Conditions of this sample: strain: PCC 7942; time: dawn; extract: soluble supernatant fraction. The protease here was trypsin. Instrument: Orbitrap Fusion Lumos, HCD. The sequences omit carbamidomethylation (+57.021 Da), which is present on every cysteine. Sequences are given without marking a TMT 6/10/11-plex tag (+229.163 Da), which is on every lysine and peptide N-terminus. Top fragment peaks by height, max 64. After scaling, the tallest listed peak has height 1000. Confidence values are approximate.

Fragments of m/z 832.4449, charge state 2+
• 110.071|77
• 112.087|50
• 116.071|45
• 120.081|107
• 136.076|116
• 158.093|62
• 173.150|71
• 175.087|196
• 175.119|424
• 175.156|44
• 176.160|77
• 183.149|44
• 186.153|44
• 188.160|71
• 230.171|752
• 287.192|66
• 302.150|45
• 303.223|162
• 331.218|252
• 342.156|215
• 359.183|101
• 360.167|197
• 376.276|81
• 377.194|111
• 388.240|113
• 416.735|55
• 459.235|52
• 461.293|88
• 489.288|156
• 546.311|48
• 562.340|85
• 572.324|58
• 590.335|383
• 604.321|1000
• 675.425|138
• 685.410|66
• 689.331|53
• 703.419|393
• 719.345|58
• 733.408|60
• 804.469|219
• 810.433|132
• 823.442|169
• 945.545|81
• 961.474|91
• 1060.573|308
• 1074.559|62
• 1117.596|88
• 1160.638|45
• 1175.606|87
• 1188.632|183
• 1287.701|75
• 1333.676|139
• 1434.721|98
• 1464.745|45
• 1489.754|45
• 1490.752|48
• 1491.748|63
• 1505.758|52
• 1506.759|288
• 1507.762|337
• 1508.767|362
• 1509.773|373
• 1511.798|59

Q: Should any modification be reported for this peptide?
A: Yes. Reportable: oxidation on W12.

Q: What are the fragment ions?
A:
y1 175.119
y2 377.194
y5 604.321
y6 719.345
y8 961.474
y9 1074.559
y10 1175.606
y12 1333.676
b1 331.218
b2 388.240
b3 489.288
b4 590.335
b5 703.419
b7 945.545
b8 1060.573
b9 1117.596
b10 1188.632
b11 1287.701
y1-NH3 158.093
y2-H2O 359.183
y3-NH3 459.235
b4-H2O 572.324
b5-H2O 685.410
a1 303.223
a3 461.293
a4 562.340
a5 675.425
a10 1160.638
precursor-H2O++ 823.442
internal VW[Oxidation] 302.150
immonium R-NH3 112.087
whole tag 230.171

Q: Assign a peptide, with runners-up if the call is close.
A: TGTTIEIDGAVW[Oxidation]R
Confidence: very likely